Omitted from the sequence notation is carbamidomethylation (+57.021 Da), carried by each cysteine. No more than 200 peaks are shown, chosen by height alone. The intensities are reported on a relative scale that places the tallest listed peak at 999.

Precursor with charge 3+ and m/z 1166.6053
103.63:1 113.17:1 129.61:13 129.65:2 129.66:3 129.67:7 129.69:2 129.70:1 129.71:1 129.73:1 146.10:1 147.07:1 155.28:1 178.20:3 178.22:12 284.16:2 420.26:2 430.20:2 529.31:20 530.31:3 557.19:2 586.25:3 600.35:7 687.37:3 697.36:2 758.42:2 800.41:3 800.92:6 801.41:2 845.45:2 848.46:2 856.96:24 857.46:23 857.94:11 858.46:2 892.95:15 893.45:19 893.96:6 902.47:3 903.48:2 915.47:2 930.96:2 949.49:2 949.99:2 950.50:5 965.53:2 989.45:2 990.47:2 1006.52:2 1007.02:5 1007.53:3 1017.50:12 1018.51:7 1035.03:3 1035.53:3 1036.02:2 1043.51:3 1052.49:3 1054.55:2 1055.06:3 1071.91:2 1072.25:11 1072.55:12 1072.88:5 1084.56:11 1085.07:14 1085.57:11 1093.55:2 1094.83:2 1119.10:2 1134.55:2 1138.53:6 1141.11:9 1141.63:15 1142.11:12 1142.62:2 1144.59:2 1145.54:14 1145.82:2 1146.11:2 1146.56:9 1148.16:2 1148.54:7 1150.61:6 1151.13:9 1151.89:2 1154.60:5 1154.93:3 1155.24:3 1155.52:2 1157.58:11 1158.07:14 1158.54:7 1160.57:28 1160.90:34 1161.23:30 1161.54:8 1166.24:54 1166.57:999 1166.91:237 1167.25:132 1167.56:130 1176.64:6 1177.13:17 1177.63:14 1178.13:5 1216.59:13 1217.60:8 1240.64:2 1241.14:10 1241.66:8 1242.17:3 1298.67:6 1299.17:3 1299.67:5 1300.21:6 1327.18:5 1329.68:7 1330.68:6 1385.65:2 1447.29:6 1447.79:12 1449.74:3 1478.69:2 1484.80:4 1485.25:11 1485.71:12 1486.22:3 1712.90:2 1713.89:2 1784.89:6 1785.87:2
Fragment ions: 529.31 [y5] | 600.35 [y6] | 687.37 [y7] | 758.42 [y8] | 845.45 [y9] | 902.47 [y10] | 1017.50 [y11] | 1145.54 [y12] | 1216.59 [y13] | 1329.68 [y14] | 1485.71 [y16] | 1784.89 [y19] | 893.45 [y19(2+)] | 949.49 [y20(2+)] | 1054.55 [y22(2+)] | 1007.53 [y31(3+)] | 1072.25 [y33(3+)] | 284.16 [b3] | 1712.90 [b17] | 856.96 [b17(2+)] | 1035.03 [b21(2+)] | 1084.56 [b22(2+)] | 1141.11 [b23(2+)] | 1241.14 [b25(2+)] | 1298.67 [b26(2+)] | 1485.25 [b31(2+)] | 1160.57 [precursor-H2O(3+)] | 530.31 [y5 M+1] | 1018.51 [y11 M+1] | 1217.60 [y13 M+1] | 1330.68 [y14 M+1] | 1713.89 [b17 M+1] | 1785.87 [y19 M+1]
Potential peptides:
1. SPVPPPKPSGSPCTPLLPMAGVLAQN(deam)GSASAPGTVR with an M+1 precursor, 0.70
2. other, 0.30
Precursor neutral mass: 3496.794 Da (M+1 peak)

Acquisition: Synthetic tryptic peptide pools, 1 h LC gradient, Orbitrap Fusion Lumos, DDA with HCD, ion trap CID, ETD fragmentation methods. Recorded for this sample: run type: standard; material: synthetic tryptic peptide pool. Dissociation method: HCD. The fragment scans are low resolution (about ±0.5 m/z). These are synthetic peptides, not a digest.